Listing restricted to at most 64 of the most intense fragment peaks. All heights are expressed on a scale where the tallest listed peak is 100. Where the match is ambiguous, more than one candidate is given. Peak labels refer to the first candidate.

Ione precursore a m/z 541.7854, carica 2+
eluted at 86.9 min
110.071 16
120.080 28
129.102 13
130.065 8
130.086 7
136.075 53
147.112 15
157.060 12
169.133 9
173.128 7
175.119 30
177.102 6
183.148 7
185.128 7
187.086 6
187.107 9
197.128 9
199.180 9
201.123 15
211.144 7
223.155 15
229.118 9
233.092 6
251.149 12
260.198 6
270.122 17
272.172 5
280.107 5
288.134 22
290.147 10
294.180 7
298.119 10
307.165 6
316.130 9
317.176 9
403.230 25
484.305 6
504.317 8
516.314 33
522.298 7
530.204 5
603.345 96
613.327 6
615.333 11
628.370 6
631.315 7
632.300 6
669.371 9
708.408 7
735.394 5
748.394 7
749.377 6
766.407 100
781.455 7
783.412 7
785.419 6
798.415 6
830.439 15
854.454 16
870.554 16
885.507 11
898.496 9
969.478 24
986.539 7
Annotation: [(175.119, "y1 +R"), (522.298, "y4 +SLF"), (669.371, "y5 +F"), (783.412, "y6 +N"), (854.454, "y7 +A"), (969.478, "y8 +D"), (229.118, "b2 +ID"), (201.123, "a2"), (120.080, "imm(F)")]
Leading candidate: IDANFSLFR (99%)
Monoisotopic mass: 1081.5556 Da | Mass error: +0.6 ppm | Backbone bonds with an ion: 6 of 8 | From protein: 26S proteasome non-ATPase regulatory subunit 6 (g.24696, A0A1B6ELQ8)
Likely also present: EWYSLLDR/2 at m/z 541.27, with y2 290.147, b2 316.130, y3 403.230, y4 516.314, y5 603.345, y6 766.407

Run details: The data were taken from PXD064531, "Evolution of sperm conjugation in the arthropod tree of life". The proteins underwent trypsin digestion. MS/MS acquired on Orbitrap Fusion Lumos.